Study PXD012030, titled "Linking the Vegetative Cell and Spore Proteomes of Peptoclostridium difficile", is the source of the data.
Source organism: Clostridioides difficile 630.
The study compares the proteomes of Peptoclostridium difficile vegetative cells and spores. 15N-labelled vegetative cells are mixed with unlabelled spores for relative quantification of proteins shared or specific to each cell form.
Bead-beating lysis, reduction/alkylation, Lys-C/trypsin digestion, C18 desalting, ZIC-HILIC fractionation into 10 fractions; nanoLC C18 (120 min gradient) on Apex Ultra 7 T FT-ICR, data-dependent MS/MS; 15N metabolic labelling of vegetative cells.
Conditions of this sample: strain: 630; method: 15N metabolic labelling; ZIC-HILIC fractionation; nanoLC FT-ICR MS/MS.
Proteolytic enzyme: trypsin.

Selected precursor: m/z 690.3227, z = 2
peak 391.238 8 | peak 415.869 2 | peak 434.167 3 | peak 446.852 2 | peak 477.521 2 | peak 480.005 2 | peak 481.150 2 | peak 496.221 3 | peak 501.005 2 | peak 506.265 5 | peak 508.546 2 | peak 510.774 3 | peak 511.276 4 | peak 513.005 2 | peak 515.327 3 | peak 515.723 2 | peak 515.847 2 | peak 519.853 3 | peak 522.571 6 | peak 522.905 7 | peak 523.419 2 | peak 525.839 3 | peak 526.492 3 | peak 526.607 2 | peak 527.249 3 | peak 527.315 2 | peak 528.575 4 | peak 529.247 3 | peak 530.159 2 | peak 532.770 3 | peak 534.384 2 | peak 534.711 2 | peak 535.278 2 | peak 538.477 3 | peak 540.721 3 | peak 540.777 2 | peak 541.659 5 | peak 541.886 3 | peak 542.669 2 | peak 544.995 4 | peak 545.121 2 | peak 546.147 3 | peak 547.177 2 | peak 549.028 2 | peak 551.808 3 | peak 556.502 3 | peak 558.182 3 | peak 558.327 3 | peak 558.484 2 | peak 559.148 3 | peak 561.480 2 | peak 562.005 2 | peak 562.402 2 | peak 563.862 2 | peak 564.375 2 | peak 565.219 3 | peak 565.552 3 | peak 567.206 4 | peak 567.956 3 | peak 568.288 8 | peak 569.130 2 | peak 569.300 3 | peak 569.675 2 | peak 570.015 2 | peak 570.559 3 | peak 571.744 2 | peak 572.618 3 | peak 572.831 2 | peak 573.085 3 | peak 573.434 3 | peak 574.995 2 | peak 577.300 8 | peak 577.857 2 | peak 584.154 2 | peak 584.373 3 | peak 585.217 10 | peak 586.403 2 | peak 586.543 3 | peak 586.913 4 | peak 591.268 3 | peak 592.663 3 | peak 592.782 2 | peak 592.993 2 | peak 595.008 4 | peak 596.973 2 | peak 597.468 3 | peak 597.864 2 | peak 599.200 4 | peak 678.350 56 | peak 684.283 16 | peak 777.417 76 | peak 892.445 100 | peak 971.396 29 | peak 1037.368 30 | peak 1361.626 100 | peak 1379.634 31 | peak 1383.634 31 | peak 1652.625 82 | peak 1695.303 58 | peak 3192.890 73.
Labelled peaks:
mz,ion
391.24,y3
506.27,y4
577.30,y5
678.35,y6
777.42,y7
892.45,y8
510.77,y9++
568.29,y10++
585.22,b5-H2O
684.28,b6-H2O
971.40,b9-H2O
1379.63,parent
511.28,y9++ iso1
Rank 1: EDDKDVTADLMK (0.99)
Modified residues: none; Calculated monoisotopic mass: 1378.6286 Da; Mass error: +1.6 ppm; Bonds covered: 8 of 11; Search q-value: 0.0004; From protein: DUF4342 domain-containing protein (CD630_24340, Q182C1); Observed mass: 1378.631 Da; Order not fixed by the main ion series: E1-D2, L10-K12